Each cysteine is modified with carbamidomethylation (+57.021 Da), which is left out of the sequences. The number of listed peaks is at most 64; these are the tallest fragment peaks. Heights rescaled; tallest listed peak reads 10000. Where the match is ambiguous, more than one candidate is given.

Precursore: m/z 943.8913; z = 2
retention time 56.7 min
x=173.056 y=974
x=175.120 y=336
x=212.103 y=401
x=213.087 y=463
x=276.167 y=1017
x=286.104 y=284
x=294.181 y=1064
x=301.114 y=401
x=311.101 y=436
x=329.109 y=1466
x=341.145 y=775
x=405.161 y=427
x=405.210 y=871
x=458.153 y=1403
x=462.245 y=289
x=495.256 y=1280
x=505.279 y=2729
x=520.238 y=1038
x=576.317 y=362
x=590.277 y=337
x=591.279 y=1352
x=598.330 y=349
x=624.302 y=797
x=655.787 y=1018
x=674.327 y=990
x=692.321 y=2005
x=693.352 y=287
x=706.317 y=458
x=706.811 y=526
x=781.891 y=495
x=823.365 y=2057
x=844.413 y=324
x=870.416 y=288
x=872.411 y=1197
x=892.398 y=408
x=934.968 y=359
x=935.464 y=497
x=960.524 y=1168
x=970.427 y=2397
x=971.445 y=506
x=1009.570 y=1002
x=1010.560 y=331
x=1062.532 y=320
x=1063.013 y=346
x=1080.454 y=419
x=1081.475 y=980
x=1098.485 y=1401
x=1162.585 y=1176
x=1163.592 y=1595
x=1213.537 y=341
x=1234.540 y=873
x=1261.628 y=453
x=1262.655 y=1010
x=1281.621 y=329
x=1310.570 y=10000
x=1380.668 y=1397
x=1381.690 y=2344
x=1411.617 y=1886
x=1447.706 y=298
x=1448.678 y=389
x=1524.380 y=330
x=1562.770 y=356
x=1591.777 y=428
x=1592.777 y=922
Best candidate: (carb)-ESSETPDQFMTADETR
ID confidence: near certain
Mods: carbamylation on the N-terminus | Formula: C75H115N21O34S | Backbone bonds with an ion: 12 of 15 | From protein: CD44 antigen (CD44, P16070) | Location: 716-731 | Observed mass: 1885.768 Da | Order not fixed by the main ion series: S2-E4, P6-D7
Fragment annotation: b1 at 173.056, y1 at 175.120, PD internal at 213.087, y2 at 276.167, b3-H2O at 329.109, PDQ internal at 341.145, SSET internal at 405.161, y3 at 405.210, b4-H2O at 458.153, y4 at 520.238, y5 at 591.279, y11^2 at 655.787, y6 at 692.321, y12^2 at 706.317, y7 at 823.365, y8 at 970.427, y9-NH3 at 1081.475, y9 at 1098.485, y11 at 1310.570, y12 at 1411.617

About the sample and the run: The specimen is from Homo sapiens. Sample details: strain: U2OS; treatment: untreated; time: 0 h; extract: His10-SUMO-2 conjugate purification (denaturing). Proteolytic enzyme: trypsin. These are HCD spectra.